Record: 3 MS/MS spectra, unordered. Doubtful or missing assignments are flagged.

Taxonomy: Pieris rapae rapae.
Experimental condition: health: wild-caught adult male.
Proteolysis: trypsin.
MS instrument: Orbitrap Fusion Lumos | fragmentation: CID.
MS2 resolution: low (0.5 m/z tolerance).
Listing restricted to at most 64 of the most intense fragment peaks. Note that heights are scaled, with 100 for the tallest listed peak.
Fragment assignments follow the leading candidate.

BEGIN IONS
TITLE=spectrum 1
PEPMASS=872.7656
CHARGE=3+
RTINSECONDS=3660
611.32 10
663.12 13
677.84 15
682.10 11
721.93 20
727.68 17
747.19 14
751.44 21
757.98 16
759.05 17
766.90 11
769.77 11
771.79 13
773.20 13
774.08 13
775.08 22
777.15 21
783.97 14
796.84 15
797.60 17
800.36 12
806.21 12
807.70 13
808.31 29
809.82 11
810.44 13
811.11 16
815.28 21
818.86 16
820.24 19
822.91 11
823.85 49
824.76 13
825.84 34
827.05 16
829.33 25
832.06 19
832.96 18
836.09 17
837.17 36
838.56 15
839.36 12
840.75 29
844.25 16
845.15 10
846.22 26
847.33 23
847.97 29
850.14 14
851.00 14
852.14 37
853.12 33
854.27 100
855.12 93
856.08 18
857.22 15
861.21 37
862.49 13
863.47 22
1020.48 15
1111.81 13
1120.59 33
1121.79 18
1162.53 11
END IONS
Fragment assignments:
* 1162.53 = y12
* 682.10 = y14 2+ +EA
* 854.27 = y17 2+ +TNE
* 611.32 = b5
* 1120.59 = b22-H2O 2+
Match: [Carbamidomethyl]-LVQNVANNTNEEAGDGTTTATVLAR
Estimated confidence: tentative
Could also be: none

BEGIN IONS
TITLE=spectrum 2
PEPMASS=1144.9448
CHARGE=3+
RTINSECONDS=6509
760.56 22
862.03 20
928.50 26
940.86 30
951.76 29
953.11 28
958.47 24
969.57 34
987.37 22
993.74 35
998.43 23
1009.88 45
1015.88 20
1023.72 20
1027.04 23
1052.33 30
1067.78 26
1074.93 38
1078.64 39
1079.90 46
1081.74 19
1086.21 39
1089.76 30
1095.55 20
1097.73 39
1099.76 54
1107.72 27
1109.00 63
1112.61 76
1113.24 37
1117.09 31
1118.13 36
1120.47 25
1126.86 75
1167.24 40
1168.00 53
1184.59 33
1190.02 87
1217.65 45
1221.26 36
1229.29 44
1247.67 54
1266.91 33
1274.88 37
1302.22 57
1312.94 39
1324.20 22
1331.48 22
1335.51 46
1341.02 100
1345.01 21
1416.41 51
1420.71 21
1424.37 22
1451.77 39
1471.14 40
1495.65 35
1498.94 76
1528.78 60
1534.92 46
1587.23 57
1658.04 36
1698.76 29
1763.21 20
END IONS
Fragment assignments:
* 760.56 = y8
* 1167.24 = y22 2+
* 1217.65 = y23 2+ +T
* 1331.48 = y25 2+ +EV
* 998.43 = b10
* 1109.00 = b21 2+
* 1587.23 = b31 2+
Match: NIIIATGSEVTPFPGVTFDEQQIITSTGALALK with an M+1 precursor
Estimated confidence: tentative
Could also be: none

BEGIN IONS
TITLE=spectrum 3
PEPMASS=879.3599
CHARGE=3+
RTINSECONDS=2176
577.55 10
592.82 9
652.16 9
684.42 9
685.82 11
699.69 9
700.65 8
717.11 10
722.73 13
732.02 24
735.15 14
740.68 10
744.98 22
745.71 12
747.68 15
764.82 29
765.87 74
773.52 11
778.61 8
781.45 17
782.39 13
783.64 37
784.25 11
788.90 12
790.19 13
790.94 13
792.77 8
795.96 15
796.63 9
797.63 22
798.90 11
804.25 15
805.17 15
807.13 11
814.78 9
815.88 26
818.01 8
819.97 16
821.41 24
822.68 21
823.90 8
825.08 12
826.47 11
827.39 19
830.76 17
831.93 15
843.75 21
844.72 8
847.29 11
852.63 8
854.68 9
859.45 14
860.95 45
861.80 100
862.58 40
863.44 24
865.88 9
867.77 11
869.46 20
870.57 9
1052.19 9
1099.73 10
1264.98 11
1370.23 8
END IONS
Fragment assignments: none
Match: unidentified